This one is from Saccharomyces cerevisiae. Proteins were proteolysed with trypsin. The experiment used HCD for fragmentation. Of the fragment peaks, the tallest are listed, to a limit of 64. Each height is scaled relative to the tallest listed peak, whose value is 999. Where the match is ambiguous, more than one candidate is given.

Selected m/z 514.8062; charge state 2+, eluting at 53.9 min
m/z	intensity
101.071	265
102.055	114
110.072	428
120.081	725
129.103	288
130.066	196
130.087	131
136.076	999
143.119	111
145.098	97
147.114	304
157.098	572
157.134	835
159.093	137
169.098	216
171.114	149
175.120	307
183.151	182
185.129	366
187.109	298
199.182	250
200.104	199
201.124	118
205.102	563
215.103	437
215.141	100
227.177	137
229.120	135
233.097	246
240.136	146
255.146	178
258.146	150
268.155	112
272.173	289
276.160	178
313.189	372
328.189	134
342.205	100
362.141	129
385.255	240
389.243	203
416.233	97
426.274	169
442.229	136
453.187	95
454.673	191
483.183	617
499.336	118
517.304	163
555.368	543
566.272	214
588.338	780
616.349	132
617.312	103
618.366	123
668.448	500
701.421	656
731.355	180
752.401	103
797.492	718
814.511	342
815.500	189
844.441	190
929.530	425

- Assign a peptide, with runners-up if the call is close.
  VDILAQIEK - 99%

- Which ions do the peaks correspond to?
  y1 at 147.11 | y2 at 276.16 | y3 at 389.24 | y4 at 517.30 | y5 at 588.34 | y6 at 701.42 | y7 at 814.51 | y8 at 929.53 | b2 at 215.10 | b3 at 328.19 | y1-H2O at 129.10 | y1-NH3 at 130.09 | y2-H2O at 258.15 | y6-H2O++ at 342.21 | y7-NH3 at 797.49 | a2 at 187.11 | int(LAQ) at 313.19 | int(ILAQ) at 426.27 | int(AQIE) at 442.23 | Imm-Q at 101.07 | Imm-E at 102.06

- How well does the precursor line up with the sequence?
  Taking 514.8030 as the calculated m/z, the error equals +6.3 ppm.

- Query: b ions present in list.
  b2 and b3.